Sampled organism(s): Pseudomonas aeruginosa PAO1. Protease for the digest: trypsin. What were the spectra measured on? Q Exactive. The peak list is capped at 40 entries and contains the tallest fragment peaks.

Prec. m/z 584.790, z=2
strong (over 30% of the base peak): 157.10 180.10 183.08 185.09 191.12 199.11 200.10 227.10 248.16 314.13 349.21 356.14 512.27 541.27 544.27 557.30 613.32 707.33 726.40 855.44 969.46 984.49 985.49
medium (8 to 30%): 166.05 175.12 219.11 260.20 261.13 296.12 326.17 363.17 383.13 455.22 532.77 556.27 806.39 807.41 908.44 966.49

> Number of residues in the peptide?
It contains 10 residues.

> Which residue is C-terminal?
The residue is lysine (K).

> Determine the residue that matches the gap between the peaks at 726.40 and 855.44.
Gap: 129.04 | Match: glutamate (E) | Residue mass: 129.04

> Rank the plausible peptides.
{"SPEELTYTTK": "secure, 99%"}

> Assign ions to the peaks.
a2+ at 157.10; y9++ at 541.27; b2+ at 185.09; y7+ at 855.44; y6+ at 726.40; y5+ at 613.32; y8+ isotope at 985.49; y8+ at 984.49; internal PE at 227.10; y3+ at 349.21; internal PEE at 356.14; internal PE-CO at 199.11; y2+ at 248.16; y4+ at 512.27; b3+ at 314.13; y8-H2O+ at 966.49; b3-H2O+ at 296.12

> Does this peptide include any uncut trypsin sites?
Zero missed sites.

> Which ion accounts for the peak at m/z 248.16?
You are looking at y2+ at m/z 248.16, which corresponds to the last 2 residues (TK), charge 1+.

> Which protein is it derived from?
Helicase ATP-binding domain-containing protein (PA2732, Q9I0B0), residues 517 to 526.

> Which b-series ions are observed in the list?
b2 and b3.